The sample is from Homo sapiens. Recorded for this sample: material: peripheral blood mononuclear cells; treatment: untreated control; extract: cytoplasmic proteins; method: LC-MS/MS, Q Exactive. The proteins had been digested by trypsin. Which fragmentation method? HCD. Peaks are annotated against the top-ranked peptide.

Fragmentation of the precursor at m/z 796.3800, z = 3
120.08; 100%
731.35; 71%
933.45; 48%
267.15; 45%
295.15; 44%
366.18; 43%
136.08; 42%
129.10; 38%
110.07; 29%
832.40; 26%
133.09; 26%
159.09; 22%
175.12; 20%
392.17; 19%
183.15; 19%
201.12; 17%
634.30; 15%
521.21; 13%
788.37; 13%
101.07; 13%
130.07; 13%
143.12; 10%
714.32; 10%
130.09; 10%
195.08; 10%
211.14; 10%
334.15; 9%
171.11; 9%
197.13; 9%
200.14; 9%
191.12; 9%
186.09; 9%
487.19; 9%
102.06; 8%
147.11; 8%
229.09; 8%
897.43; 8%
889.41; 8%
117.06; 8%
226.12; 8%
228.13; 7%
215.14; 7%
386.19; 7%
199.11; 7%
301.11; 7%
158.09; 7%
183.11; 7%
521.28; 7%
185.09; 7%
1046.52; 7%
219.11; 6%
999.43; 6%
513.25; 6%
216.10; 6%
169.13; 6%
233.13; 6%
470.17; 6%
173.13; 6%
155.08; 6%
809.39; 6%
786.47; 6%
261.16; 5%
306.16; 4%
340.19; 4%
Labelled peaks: 175.12: y1 +R, 392.17: y3 +C(cam)G, 634.30: y5 +LE, 731.35: y6 +P, 832.40: y7 +T, 933.45: y8 +T, 295.15: b2 +FF, 366.18: b3 +A, 513.25: b4 +F, 999.43: b8, 158.09: y1-17, 714.32: y6-17, 267.15: a2, 171.11: internal TP-28, 183.15: internal PL-28, 186.09: internal GQ, 191.12: internal FA-28, 197.13: internal LT-18, 199.11: internal TP, 200.14: internal IN-28, 211.14: internal PL, 215.14: internal LT, 219.11: internal FA, 228.13: internal IN, 229.09: internal NN, 301.11: internal GQD, 306.16: internal FW-28, 334.15: internal FW, 340.19: internal PLE, 487.19: internal WGQD, 101.07: imm Q, 102.06: imm E, 120.08: imm F, 159.09: imm W
Peptide call: FFAFWGQDINNLTTPLEC(cam)GR with an M+1 precursor - 0.75; else FFAFWGQDIN(deam)NLTTPLEC(cam)GR - 0.10; else FFAFWGQDINN(deam)LTTPLEC(cam)GR - 0.05
Source protein: Pyruvate dehydrogenase phosphatase regulatory subunit, mitochondrial (PDPR, Q8NCN5) | Location: 718-737 | Neutral mass: 2386.118 Da (M+1 peak)